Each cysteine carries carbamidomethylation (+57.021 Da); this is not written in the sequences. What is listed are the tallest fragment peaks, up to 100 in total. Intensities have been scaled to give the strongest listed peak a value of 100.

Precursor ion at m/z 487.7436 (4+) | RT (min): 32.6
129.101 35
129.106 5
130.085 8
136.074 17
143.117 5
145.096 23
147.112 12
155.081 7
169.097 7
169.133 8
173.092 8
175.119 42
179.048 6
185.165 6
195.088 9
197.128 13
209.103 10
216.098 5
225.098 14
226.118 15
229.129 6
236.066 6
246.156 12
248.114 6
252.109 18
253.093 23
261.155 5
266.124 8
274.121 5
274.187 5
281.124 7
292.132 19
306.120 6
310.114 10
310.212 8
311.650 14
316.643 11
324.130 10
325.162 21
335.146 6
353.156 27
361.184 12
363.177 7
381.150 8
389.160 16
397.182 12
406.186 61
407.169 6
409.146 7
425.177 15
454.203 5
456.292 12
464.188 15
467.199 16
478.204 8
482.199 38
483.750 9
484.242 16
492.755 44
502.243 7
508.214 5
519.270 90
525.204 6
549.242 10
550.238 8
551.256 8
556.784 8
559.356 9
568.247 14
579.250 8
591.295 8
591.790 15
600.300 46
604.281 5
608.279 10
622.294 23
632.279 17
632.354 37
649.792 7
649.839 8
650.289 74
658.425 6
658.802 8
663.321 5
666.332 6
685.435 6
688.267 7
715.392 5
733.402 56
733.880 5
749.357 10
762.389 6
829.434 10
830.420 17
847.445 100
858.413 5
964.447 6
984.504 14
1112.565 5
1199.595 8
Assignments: {"145.096": "a(2)", "155.081": "b(2)-H2O", "169.097": "internal PA", "173.092": "b(2)", "175.119": "y(1)", "195.088": "internal HG", "209.103": "internal AH", "216.098": "internal NT", "225.098": "internal DH-CO", "226.118": "internal GPA", "229.129": "y(2)-NH3", "246.156": "y(2)", "252.109": "internal HN", "253.093": "internal DH", "266.124": "internal GAH", "274.121": "internal IC", "281.124": "b(6)-H2O^2", "310.114": "internal DHG", "316.643": "b(7)-H2O^2", "324.130": "internal ADH", "335.146": "internal HNT-H2O", "353.156": "internal HNT", "363.177": "internal HGPA", "381.150": "internal ADHG", "389.160": "y(3)-NH3", "397.182": "a(4)", "406.186": "y(3)", "407.169": "b(4)-H2O", "425.177": "b(4)", "454.203": "a(5)", "464.188": "b(5)-H2O", "482.199": "b(5)", "483.750": "y(8)-H2O^2", "484.242": "y(8)-NH3^2", "492.755": "y(8)^2", "502.243": "y(4)-NH3", "519.270": "y(4)", "551.256": "b(12)^2", "556.784": "y(10)^2", "579.250": "b(6)", "591.295": "y(11)-H2O^2", "591.790": "y(11)-NH3^2", "600.300": "y(11)^2", "608.279": "b(13)^2", "622.294": "a(7)", "632.279": "b(7)-H2O", "632.354": "y(5)", "649.792": "b(14)-H2O^2", "649.839": "y(12)^2", "650.289": "b(7)", "658.802": "b(14)^2", "715.392": "y(6)-H2O", "733.402": "y(6)", "733.880": "y(14)^2", "749.357": "b(8)", "762.389": "y(15)^2", "829.434": "y(7)-H2O", "830.420": "y(7)-NH3", "847.445": "y(7)", "964.447": "b(11)", "984.504": "y(8)", "1112.565": "y(10)", "1199.595": "y(11)"}
Suggested sequence: TADHGPAVSGAHNTIICAR, 99%
Elemental formula: C80H130N28O27S | Precursor mass error: +3.7 ppm | Bonds covered: 15 of 18 | Order not shown by the fragments: T1-A2, D3-H4, G10-A11

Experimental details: The sample was prepared from Homo sapiens. Conditions of this sample: clinical group: histologically normal; time: fetal; material: liver; extract: basic reversed-phase peptide fractionation; method: basic reversed-phase fractionation, LTQ Orbitrap Elite; fraction: 21. The experiment used HCD for fragmentation.